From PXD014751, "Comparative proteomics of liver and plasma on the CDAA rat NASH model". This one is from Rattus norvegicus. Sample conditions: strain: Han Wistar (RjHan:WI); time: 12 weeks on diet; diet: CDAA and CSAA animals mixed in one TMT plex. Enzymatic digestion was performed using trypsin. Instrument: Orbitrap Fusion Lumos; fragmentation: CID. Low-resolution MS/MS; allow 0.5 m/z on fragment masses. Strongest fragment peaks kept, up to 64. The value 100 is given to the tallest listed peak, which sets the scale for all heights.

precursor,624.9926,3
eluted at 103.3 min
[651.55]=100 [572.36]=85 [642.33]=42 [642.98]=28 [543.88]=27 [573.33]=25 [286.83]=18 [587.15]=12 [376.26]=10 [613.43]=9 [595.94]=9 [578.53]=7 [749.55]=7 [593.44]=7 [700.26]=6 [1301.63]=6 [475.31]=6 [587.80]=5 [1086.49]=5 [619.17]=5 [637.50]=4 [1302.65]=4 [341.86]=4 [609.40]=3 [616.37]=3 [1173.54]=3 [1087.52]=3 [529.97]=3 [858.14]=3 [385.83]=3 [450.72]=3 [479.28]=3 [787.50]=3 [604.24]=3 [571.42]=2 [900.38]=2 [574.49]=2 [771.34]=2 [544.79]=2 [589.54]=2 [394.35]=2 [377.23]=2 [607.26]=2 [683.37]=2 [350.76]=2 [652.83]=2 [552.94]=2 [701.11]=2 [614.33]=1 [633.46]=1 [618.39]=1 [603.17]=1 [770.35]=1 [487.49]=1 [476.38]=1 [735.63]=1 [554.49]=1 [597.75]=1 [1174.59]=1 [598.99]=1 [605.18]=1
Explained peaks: y1 +K(tmt) 376.26, y2 +V 475.31, y3 +P 572.36, y3^2 286.83, y5 +SQ 787.50, b4 771.34, b5 +E 900.38, b6^2 +G 479.28, b7 +E 1086.49, b7^2 543.88, b8 +S 1173.54, b8^2 587.15, b9 +Q 1301.63, b9^2 651.55, b11^2 +PV 749.55, b9-18^2 642.33, b9-17^2 642.98, y1 13C 377.23, y2 13C 476.38, y3 13C 573.33, b7 13C 1087.52, b8 13C 1174.59
Peptide candidates:
1. (tmt)-HWSMEGESQPVK(tmt) (confidence 99%)
Elemental formula: C77[13C]8H131N19[15N]2O24S | Mass error: -2.4 ppm | Matched intensity: 77% | Bond coverage: 8 of 11 | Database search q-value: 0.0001 | Taxon: Rattus norvegicus | Observed mass: 1871.956 Da | Peptide ends: one end was not made by the enzyme